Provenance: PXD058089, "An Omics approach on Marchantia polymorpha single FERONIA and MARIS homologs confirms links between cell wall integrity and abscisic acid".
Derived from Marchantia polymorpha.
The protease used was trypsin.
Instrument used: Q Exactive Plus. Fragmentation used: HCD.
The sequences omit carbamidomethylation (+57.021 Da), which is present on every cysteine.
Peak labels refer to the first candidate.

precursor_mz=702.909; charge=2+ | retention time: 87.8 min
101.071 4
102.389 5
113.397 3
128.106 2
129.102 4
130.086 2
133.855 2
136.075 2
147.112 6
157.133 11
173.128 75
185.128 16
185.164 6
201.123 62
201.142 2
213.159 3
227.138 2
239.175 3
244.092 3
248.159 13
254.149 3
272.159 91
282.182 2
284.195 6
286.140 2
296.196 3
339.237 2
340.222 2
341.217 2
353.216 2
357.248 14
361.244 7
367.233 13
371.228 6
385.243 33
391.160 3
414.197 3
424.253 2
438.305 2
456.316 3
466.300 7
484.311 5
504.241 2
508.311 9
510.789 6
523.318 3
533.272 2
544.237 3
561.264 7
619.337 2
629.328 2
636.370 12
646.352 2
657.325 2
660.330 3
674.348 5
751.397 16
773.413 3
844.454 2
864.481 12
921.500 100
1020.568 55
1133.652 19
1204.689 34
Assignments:
y1 +K: 147.112
y2 +T: 248.159
y3 +I: 361.244
y4 +F: 508.311
y5 +Q: 636.370
y6 +D: 751.397
y7 +L: 864.481
y8 +G: 921.500
y9 +V: 1020.568
y9^2: 510.789
y10 +L: 1133.652
y11 +A: 1204.689
b2 +TV: 201.123
b3 +A: 272.159
b4 +L: 385.243
b5 +V: 484.311
y1-H2O: 129.102
y1-NH3: 130.086
y5-NH3: 619.337
b3-H2O: 254.149
b4-H2O: 367.233
b5-H2O: 466.300
b6-H2O: 523.318
a2: 173.128
a4: 357.248
a5: 456.316
internal-AL-CO: 157.133
internal-AL: 185.128
internal-LV-CO: 185.164
internal-LV: 213.159
internal-DQ: 244.092
internal-VAL: 284.195
internal-GLD: 286.140
internal-ALVG: 341.217
internal-DQF: 391.160
internal-GLDQ: 414.197
internal-LDQF: 504.241
imm Q: 101.071
Matches:
1) TVALVGLDQFITK (very high, 99%)
Modifications: none
Elemental formula: C65H109N15O19
Calculated monoisotopic mass: 1403.8024 Da
Explained intensity: 90%
Bond coverage: 11 of 12
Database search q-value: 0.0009
Source protein: Tr-type G domain-containing protein (AXG93_1040s1360, A0A176VGF7)
Protein positions: 451-463
Organism: Marchantia polymorpha
Specificity: one end was not made by the enzyme